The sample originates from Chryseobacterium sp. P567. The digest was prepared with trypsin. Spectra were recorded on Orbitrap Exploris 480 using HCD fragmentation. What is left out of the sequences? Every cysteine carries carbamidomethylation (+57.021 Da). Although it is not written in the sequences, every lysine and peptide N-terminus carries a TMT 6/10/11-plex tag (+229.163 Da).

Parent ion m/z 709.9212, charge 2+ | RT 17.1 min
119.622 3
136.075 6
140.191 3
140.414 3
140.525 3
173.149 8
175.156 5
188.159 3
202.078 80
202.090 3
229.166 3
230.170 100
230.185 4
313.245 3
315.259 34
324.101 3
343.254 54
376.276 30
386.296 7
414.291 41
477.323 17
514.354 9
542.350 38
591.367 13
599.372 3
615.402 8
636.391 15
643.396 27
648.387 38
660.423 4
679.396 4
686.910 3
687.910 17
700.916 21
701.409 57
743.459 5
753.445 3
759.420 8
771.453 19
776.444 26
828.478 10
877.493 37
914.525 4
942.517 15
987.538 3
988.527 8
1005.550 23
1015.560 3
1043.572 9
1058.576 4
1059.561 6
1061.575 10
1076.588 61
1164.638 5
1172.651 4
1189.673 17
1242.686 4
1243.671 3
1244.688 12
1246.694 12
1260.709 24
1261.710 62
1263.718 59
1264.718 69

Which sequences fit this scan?
LAQTQGNTK (confident, 99%)

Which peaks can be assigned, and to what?
y1 at 376.276, y2 at 477.323, y3 at 591.367, y4 at 648.387, y5 at 776.444, y6 at 877.493, y7 at 1005.550, y8 at 1076.588, b1 at 343.254, b2 at 414.291, b3 at 542.350, b4 at 643.396, b5 at 771.453, b6 at 828.478, b7 at 942.517, b8 at 1043.572, y5-17 at 759.420, y7-18 at 987.538, y7-17 at 988.527, y8-18 at 1058.576, y8-17 at 1059.561, b5-18 at 753.445, a1 at 315.259, a2 at 386.296, a3 at 514.354, a4 at 615.402, a5 at 743.459, a7 at 914.525, prec-18(2+) at 700.916, prec-17(2+) at 701.409, intact tag at 230.170